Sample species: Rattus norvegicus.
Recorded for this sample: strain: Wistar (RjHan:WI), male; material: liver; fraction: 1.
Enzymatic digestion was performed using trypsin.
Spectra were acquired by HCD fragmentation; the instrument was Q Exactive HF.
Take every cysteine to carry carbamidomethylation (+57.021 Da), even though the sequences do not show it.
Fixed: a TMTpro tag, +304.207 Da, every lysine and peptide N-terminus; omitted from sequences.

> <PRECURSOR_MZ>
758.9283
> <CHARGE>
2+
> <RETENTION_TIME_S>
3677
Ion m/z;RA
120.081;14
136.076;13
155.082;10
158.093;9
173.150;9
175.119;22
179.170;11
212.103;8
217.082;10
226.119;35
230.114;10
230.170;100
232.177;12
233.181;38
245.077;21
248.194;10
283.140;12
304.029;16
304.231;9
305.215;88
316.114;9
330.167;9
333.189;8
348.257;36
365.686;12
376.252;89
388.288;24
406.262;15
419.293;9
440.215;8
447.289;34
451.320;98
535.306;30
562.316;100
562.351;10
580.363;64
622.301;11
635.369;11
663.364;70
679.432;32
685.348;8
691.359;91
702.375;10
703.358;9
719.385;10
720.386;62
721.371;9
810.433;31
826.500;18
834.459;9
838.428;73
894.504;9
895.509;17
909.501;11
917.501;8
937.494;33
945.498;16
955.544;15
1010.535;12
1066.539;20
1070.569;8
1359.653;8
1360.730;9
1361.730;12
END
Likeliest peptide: AADEFVEK
ID confidence: 0.99
Runners-up: none in contention
Modified residues: only the fixed ones | Elemental formula: C56[13C]14H111N11[15N]4O21 | Monoisotopic mass: 1515.8430 Da | Error: -0.6 ppm | Matched intensity: 60% | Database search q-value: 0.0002 | Residues whose order the peaks leave open: none
Identified fragments: 120.081 imm. F | 217.082 internal DE-CO | 245.077 internal DE | 305.215 cleaved tag | 316.114 internal ADE | 348.257 a1 | 376.252 b1 | 419.293 a2 | 447.289 b2 | 451.320 y1 | 562.316 b3 | 562.351 y2-H2O | 580.363 y2 | 663.364 a4 | 679.432 y3 | 691.359 b4 | 810.433 a5 | 826.500 y4 | 838.428 b5 | 909.501 a6 | 937.494 b6 | 955.544 y5 | 1066.539 b7 | 1070.569 y6